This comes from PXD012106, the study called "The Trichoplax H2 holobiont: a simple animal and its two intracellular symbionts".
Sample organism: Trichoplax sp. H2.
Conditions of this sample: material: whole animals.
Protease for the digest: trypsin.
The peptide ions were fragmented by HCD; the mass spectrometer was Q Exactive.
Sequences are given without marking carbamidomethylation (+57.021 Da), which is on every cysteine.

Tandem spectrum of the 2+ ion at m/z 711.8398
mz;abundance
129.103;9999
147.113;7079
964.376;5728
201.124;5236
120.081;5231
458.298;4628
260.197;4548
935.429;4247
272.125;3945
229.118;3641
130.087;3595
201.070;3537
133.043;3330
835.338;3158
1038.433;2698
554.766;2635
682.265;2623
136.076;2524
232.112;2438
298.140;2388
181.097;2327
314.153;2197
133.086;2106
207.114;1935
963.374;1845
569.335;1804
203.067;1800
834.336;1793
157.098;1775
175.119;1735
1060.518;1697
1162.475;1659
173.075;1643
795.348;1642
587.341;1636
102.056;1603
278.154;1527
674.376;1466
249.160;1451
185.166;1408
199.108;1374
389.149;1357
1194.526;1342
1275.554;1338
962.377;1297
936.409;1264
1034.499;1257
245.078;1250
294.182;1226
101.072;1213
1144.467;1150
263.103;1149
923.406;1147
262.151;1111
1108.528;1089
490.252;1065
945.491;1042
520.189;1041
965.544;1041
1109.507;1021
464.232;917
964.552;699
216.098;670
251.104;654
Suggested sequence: GASFDGDVAIDDLK, near certain, 99%
Precursor mass error: -1.7 ppm
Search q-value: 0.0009
From protein: MAM and LDL-receptor class A domain-containing protein 1 (TRIADDRAFT_59472, B3S5T8)
Neutral mass: 1421.665 Da
Stretches of unproven order: G1-S3, G6-V8, A9-I10
Interpreted peaks: {"y1-H2O+": 129.103, "y1+": 147.113, "immonium F": 120.081, "y2+": 260.197, "y1-NH3+": 130.087, "y10+": 1060.518, "y6+": 674.376, "a2+": 101.072, "y4+": 490.252, "y9+": 945.491, "b3+": 216.098}